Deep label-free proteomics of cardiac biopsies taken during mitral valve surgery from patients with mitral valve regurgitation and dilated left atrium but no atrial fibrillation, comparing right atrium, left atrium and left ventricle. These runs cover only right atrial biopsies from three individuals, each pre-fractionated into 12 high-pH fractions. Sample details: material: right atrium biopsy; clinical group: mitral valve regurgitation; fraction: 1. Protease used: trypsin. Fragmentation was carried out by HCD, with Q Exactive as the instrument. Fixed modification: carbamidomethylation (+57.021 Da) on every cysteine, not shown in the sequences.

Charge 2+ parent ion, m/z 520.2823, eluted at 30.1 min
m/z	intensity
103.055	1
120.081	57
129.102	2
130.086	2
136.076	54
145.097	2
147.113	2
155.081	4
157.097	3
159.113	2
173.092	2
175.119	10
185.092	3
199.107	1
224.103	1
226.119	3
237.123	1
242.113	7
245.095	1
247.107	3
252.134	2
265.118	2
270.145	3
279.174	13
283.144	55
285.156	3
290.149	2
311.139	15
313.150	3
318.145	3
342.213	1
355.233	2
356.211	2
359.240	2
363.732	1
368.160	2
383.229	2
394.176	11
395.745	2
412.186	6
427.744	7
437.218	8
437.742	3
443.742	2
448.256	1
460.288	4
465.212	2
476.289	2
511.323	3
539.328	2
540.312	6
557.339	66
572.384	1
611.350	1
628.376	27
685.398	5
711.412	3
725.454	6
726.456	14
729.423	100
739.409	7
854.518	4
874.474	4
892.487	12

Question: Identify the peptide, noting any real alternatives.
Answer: FYTAPTAIR
Match confidence: confident
Not ruled out: nothing close

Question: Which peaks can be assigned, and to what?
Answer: 729.42 [y7]; 557.34 [y5]; 120.08 [imm. F]; 283.14 [a2]; 136.08 [imm. Y]; 628.38 [y6]; 311.14 [b2]; 279.17 [y5++]; 892.49 [y8]; 394.18 [b3-H2O]; 175.12 [y1]; 540.31 [y5-NH3]; 412.19 [b3]; 155.08 [TA-H2O internal]; 460.29 [y4]; 874.47 [y8-H2O]; 437.74 [y8-H2O++]; 270.15 [TAP internal]; 247.11 [YT-H2O internal]; 711.41 [y7-H2O]; 252.13 [TAP-H2O internal]; 465.21 [b4-H2O]; 383.23 [PTAI internal]; 145.10 [TA-CO internal]; 539.33 [y5-H2O]; 265.12 [YT internal]; 356.21 [y7-H2O++]; 359.24 [y3]; 173.09 [TA internal]; 199.11 [PT internal]; 611.35 [y6-NH3]; 342.21 [y3-NH3]; 237.12 [YT-CO internal]

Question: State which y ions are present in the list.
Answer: y1, y3, y4, y5, y6, y7 and y8.

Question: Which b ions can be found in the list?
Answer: b2 and b3.

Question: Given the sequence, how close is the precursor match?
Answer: With a calculated m/z of 520.2822, the error comes to +0.2 ppm.

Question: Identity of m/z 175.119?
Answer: What appears at m/z 175.119 is y1, namely the last residue (R), charge 1+.